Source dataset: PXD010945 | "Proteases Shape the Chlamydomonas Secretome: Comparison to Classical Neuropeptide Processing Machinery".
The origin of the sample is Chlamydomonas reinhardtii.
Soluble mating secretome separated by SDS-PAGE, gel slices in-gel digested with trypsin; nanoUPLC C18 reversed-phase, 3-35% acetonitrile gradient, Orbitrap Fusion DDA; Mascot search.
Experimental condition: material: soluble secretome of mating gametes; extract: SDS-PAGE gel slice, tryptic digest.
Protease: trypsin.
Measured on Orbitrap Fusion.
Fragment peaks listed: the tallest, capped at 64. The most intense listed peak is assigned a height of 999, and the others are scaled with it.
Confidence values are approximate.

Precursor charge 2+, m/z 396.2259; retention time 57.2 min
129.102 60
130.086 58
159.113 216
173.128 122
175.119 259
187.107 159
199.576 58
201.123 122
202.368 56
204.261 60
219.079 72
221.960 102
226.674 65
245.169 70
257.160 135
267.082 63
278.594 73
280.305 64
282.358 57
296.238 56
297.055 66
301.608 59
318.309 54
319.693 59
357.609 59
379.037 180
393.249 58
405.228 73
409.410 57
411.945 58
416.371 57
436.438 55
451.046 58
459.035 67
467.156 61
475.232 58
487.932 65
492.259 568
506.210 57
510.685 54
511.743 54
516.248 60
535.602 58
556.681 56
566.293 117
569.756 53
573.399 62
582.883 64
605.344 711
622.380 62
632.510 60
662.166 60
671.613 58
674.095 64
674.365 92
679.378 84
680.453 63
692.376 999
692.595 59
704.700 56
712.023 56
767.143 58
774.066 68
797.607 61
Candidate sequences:
  VSLSMVR	confident
PTMs: none
Calculated mass: 790.4371 Da
Intensity explained: 52%
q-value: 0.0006
Source protein: phenylalanine--tRNA ligase (CHLRE_09g389430v5, A8J168)
Taxon: Chlamydomonas reinhardtii
Observed mass: 790.437 Da
Labelled peaks: 159.113 is a2, 173.128 is internal SL-CO, 175.119 is y1, 187.107 is b2, 201.123 is internal SL, 219.079 is internal SM, 257.160 is y2-NH3, 405.228 is y3, 475.232 is y4-NH3, 492.259 is y4, 605.344 is y5, 674.365 is y6-H2O, 692.376 is y6